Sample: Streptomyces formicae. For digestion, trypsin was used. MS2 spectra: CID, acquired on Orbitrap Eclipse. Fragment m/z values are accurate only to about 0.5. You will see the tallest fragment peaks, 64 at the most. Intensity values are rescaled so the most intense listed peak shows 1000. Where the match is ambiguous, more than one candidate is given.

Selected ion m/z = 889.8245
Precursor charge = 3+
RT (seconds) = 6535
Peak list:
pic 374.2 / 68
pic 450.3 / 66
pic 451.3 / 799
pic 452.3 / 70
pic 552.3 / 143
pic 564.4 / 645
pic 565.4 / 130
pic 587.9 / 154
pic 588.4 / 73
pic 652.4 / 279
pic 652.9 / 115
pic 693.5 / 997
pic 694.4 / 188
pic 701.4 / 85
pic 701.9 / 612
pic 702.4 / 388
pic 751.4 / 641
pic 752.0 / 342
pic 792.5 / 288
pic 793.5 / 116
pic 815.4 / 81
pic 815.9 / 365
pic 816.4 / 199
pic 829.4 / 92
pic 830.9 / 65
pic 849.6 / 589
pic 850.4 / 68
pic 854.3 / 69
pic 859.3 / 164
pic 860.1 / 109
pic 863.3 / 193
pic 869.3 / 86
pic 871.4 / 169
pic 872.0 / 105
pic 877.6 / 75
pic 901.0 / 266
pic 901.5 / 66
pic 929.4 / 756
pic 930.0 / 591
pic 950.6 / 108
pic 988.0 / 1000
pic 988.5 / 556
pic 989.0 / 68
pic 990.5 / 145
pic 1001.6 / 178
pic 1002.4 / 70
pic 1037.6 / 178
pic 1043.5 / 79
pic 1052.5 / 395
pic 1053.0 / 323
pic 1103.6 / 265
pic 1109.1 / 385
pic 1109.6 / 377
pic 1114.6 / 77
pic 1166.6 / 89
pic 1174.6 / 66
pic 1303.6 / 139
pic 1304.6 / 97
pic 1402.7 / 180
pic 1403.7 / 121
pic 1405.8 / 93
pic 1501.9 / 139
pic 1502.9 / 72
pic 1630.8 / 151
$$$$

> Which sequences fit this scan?
(+304.21)-EEAEQVIAEVVESTGVELK(+304.21)
Conf.: near certain, 99%

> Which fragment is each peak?
451.3 y1; 452.3 y1 M+1; 552.3 b7²⁺; 564.4 y2; 565.4 y2 M+1; 587.9 b8²⁺; 652.4 b9²⁺; 693.5 y3; 694.4 y3 M+1; 701.9 b10²⁺; 751.4 b11²⁺; 792.5 y4; 793.5 y4 M+1; 815.9 b12²⁺; 849.6 y5; 859.3 b13²⁺; 901.0 b14-H2O²⁺; 929.4 b15-H2O²⁺; 950.6 y6; 988.0 b16²⁺; 990.5 b6; 1037.6 y7; 1043.5 b17-H2O²⁺; 1052.5 b17²⁺; 1103.6 b7; 1109.1 b18²⁺; 1166.6 y8; 1174.6 b8; 1303.6 b9; 1304.6 b9 M+1; 1402.7 b10; 1403.7 b10 M+1; 1501.9 b11; 1502.9 b11 M+1; 1630.8 b12